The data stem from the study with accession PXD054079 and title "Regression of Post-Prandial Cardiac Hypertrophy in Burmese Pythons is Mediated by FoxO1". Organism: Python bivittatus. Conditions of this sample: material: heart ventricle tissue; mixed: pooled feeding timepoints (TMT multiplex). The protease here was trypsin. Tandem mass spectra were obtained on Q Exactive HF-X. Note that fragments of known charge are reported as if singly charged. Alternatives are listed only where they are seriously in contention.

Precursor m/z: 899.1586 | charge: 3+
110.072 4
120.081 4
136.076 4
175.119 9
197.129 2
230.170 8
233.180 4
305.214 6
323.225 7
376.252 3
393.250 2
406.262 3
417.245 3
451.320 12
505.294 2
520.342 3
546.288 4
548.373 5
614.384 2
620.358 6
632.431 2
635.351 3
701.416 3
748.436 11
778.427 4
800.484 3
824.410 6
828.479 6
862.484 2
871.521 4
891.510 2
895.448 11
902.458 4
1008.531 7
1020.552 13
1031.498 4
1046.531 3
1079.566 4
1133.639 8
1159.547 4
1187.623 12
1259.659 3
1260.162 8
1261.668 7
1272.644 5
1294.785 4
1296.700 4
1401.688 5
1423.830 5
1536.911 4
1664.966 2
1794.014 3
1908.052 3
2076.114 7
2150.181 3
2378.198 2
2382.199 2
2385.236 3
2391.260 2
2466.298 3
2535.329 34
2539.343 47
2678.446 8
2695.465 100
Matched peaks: {"y1 +R": 175.119, "y3 +IE": 417.245, "y4 +E": 546.288, "y7 +NLE": 902.458, "y8 +E": 1031.498, "y10 +LQ": 1272.644, "y11 +E": 1401.688, "y14 +ELK[TMTpro]": 2076.114, "b1 +[TMTpro]-T": 406.262, "b3 +VD": 620.358, "b5 +EL": 862.484, "b6 +K[TMTpro]": 1294.785, "b7 +E": 1423.830, "b8 +L": 1536.911, "b9 +Q": 1664.966, "b10 +E": 1794.014, "b11 +N": 1908.052, "b13 +LE": 2150.181, "parent": 2695.465, "intact tag": 305.214}
Best hit: [TMTpro]-TVDELK[TMTpro]ELQENLEEIER
ID confidence: almost certain, 99%
Modifications: a TMTpro tag on the N-terminus and a TMTpro tag on K6 | Formula: C104[13C]14H197N25[15N]4O41 | Theoretical neutral mass: 2694.4573 Da | Backbone bonds with an ion: 12 of 16 | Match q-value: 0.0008 | From protein: Vacuolar protein sorting-associated protein 37C (VPS37C, A0A9F2R9T2) | Location: 8-24 | Precursor neutral mass: 2694.454 Da | Stretches of unproven order: V2-D3, E4-L5, L12-E13, I15-E16